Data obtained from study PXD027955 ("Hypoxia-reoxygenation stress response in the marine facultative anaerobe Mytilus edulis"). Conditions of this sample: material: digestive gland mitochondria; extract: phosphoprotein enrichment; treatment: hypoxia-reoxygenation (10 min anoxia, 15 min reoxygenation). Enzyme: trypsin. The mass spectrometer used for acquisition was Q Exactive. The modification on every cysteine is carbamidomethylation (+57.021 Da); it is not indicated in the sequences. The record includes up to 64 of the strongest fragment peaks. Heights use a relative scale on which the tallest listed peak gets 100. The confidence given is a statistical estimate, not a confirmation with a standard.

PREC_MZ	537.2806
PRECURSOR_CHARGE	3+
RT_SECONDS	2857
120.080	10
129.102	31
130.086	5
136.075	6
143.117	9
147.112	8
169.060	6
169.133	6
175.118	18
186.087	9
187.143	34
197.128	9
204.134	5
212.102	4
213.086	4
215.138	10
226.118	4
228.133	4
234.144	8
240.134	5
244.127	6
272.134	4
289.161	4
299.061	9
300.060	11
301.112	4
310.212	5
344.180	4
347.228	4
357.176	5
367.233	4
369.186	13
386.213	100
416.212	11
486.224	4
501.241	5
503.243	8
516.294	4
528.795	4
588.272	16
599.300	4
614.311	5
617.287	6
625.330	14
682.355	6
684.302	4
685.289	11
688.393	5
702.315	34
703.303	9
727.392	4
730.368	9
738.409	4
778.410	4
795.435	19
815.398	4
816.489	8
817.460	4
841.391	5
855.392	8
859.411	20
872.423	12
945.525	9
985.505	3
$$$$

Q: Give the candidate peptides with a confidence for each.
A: GQDKPVIGLNSDPNR, probability 0.99

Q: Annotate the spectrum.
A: {"b2-NH3": 169.060, "int PV-CO": 169.133, "y1": 175.118, "b2": 186.087, "int PV": 197.128, "int PN": 212.102, "int DP": 213.086, "int LN": 228.133, "int DK": 244.127, "y2-NH3": 272.134, "y2": 289.161, "b3": 301.112, "int PVI": 310.212, "int PVIG": 367.233, "y3-NH3": 369.186, "y3": 386.213, "y4": 501.241, "y5": 588.272, "b6": 625.330, "y6-H2O": 684.302, "y6-NH3": 685.289, "y6": 702.315, "b7": 738.409, "b8-NH3": 778.410, "b8": 795.435, "y7": 815.398, "y8-NH3": 855.392, "y8": 872.423, "y9": 985.505}

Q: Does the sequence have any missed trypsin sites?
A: No missed sites.

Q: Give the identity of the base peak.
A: m/z 386.213 corresponds to y3, i.e. the last 3 residues (PNR), charge 1+.

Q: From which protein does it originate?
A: PpnK (MEDL_37389, A0A8S3SZP5), residues 143 to 157 (other genes whose proteins hold it: 1).